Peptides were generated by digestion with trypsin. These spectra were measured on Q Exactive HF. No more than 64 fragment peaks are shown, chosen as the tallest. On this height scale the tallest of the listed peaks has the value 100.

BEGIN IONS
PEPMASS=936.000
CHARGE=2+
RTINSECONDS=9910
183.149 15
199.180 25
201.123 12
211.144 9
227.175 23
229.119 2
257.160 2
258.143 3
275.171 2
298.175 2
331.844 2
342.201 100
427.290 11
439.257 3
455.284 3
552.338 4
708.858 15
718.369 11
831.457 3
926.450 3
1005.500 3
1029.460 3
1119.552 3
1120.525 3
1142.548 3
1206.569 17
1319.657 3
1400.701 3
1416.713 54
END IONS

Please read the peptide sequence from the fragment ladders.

Since the precursor at m/z 936.000 has charge 2+, its neutral mass is 1869.985 Da.

Take water plus a proton (19.018) as the start and read the y series from the C-terminus:
y2 275.171: +256.153 = possibly K + Q (order not shown)
y 718.369: +443.198 = unidentified residues
y 831.457: +113.088 = L/I
y 1005.500: +174.043 = unidentified residues
y 1119.552: +114.052 = N
y 1206.569: +87.017 = S
y 1319.657: +113.088 = L/I
y 1416.713: +97.056 = P
End of the y ladder to MH+: 454.28 = unidentified residues

From a start of one proton (1.007), the b ions read from the N-terminal end:
b2 227.175: +226.168 = a gap consistent with L/I + L/I
b3 342.201: +115.026 = D
b4 455.284: +113.083 = L/I
b5 552.338: +97.054 = P

The steps fix [226.168]DLPLSN[174.043]L[443.198][256.153], where a mass stands for residues that they leave open. L stands for leucine or isoleucine, which have the same mass.

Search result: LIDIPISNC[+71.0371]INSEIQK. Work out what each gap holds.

The gap of 226.168 is LI, calculated 226.168.
The gap of 174.043 is C[+71.0371], calculated 174.046.
The gap of 443.198 is NSEI, calculated 443.202.
The gap of 256.153 is QK, calculated 256.154.
Total: 1869.987 Da calculated, 1869.985 Da from the precursor.

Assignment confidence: 90%
Annotated peaks: 275.17 (y2), 718.37 (y6), 831.46 (y7), 1005.50 (y8), 1119.55 (y9), 1206.57 (y10), 1319.66 (y11), 1416.71 (y12), 708.86 (y12++), 227.18 (b2), 342.20 (b3), 455.28 (b4), 552.34 (b5), 257.16 (y2-H2O), 258.14 (y2-NH3), 199.18 (a2), 427.29 (a4), 183.15 (int. IP-CO), 201.12 (int. IS), 211.14 (int. IP), 229.12 (int. ID), 298.18 (int. PIS), 439.26 (int. IDIP)